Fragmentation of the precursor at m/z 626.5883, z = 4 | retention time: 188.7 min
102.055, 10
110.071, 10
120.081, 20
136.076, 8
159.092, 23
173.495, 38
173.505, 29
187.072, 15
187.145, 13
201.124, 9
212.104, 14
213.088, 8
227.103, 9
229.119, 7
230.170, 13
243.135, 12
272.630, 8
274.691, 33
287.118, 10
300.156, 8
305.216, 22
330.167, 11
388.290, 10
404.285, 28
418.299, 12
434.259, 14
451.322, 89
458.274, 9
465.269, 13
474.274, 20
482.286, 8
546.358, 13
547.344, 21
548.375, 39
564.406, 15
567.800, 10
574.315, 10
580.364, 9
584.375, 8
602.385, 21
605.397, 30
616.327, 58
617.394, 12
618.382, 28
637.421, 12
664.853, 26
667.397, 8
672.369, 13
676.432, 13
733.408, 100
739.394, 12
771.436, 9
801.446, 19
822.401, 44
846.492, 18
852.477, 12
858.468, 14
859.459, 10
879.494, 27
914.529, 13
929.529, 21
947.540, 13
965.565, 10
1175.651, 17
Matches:
1. [TMTpro]-ELADITLDPPPNC[Carbamidomethyl]SAGPK[TMTpro], probability 99%
Formula: C97[13C]14H181N23[15N]4O35S
Mass error: -1.8 ppm
Share of listed intensity explained: 52%
Backbone bonds with an ion: 13 of 17
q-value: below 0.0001
From protein: Ubiquitin-conjugating enzyme E2 E1 (Ube2e1, P52482)
Location: 55-72
Observed mass: 2502.324 Da
Residues whose order the peaks leave open: L7-D8, P11-S14
Fragment annotation:
- 102.055: immonium E
- 187.072: internal-AD
- 201.124: internal-DI-28
- 212.104: internal-PN
- 213.088: internal-DP
- 229.119: internal-DI
- 274.691: y2(2+)
- 300.156: internal-LAD
- 305.216: cleaved tag
- 330.167: internal-DIT
- 434.259: b1
- 451.322: y1
- 547.344: b2
- 548.375: y2
- 567.800: y8(2+)
- 605.397: y3
- 616.327: y9(2+)
- 618.382: b3
- 664.853: y10(2+)
- 676.432: y4
- 733.408: b4
- 846.492: b5
- 929.529: b6-18
- 947.540: b6
- 1175.651: b8
Apparently also in the isolation window: [TMTpro]-GPDINLPEVSVK[TMTpro], 3+, precursor 626.04. Ions: b3 574.315, y3 637.421, b5 801.446, b6 914.529

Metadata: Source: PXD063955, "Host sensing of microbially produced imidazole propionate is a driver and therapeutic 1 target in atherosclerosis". Sampled organism(s): Mus musculus. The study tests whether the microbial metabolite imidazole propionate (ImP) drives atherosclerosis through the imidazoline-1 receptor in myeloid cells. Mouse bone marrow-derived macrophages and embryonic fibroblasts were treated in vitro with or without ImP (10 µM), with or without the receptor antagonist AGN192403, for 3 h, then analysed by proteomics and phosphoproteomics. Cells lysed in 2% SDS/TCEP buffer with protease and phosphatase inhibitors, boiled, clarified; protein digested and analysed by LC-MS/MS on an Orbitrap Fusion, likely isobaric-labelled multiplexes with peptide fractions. The protease used was trypsin. The instrument in this experiment was Orbitrap Fusion; ions were fragmented by HCD.